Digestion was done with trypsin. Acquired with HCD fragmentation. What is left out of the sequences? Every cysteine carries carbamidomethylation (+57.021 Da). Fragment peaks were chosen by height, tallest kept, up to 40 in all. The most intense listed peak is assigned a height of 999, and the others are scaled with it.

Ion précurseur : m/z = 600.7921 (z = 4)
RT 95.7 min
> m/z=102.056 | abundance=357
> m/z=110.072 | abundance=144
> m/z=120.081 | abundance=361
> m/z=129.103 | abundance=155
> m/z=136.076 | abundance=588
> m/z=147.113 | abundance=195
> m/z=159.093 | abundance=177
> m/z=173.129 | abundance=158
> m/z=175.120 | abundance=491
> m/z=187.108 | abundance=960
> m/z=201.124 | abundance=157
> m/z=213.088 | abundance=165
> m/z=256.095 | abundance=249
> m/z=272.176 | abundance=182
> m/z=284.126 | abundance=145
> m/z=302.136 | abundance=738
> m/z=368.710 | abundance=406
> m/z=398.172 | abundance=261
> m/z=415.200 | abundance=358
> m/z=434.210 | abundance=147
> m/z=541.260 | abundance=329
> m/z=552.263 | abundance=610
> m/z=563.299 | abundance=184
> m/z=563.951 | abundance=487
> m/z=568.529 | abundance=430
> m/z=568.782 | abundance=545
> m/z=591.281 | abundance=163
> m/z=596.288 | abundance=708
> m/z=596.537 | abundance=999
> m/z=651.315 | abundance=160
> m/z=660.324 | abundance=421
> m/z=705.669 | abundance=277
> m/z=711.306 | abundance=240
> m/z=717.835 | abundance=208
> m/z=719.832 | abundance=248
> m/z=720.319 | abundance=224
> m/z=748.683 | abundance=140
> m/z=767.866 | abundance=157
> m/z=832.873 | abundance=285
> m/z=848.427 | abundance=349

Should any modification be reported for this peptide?
None to report.

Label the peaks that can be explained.
m/z 175.12: y1 +R
m/z 368.71: y5^2
m/z 660.32: y10^2
m/z 717.84: y11^2 +D
m/z 563.95: y13^3 +RV
m/z 651.32: y15^3 +FD
m/z 705.67: y16^3 +Y
m/z 568.53: y17^4 +R
m/z 596.29: b4
m/z 711.31: b5 +D
m/z 434.21: b6^2 +R
m/z 541.26: b8^2 +VD
m/z 832.87: b13^2
m/z 848.43: y6-NH3
m/z 102.06: a1
m/z 596.54: prec-NH3^4
m/z 120.08: Imm-F
m/z 136.08: Imm-Y
m/z 568.78: y17^4 13C

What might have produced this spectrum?
ERYFDRVDENNPEYLRER
Reliability: very strong